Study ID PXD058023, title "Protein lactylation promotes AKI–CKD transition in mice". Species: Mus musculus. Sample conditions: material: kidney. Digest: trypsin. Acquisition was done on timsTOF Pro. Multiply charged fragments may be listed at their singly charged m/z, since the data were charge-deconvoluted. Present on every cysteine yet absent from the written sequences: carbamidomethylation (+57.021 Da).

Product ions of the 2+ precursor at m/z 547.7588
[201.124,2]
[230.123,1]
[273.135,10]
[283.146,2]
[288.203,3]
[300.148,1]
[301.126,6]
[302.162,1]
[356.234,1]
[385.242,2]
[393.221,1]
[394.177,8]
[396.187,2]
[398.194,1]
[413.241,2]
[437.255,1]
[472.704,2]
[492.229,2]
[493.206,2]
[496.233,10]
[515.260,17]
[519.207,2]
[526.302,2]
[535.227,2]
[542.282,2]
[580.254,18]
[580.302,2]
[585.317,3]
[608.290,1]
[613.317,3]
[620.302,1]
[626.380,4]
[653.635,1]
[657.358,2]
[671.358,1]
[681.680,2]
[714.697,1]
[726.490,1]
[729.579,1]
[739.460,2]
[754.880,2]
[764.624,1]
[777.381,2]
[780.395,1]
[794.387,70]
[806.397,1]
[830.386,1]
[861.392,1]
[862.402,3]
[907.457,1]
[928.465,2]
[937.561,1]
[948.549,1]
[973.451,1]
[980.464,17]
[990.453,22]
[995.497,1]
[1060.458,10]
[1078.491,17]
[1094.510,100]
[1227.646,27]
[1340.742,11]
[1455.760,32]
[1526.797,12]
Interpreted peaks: 394.177 y3 +SCK, 580.254 y4 +W, 794.387 y5 +K[hydroxyisobutyryl], 980.464 y6 +W, 301.126 b2 +NW, 515.260 b3 +K[hydroxyisobutyryl], 273.135 a2, 1094.510 p
Top candidate: NWK[hydroxyisobutyryl]WSCK (prob. 90%)
Elemental formula: C50H71N13O13S
Calculated monoisotopic mass: 1093.5015 Da
Precursor error: +1.4 ppm
Matched intensity: 53%
Bond coverage: 4 of 6
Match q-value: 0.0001
Source protein: Bifunctional epoxide hydrolase 2 (Ephx2, P34914)
Order taken from the database: S5-K7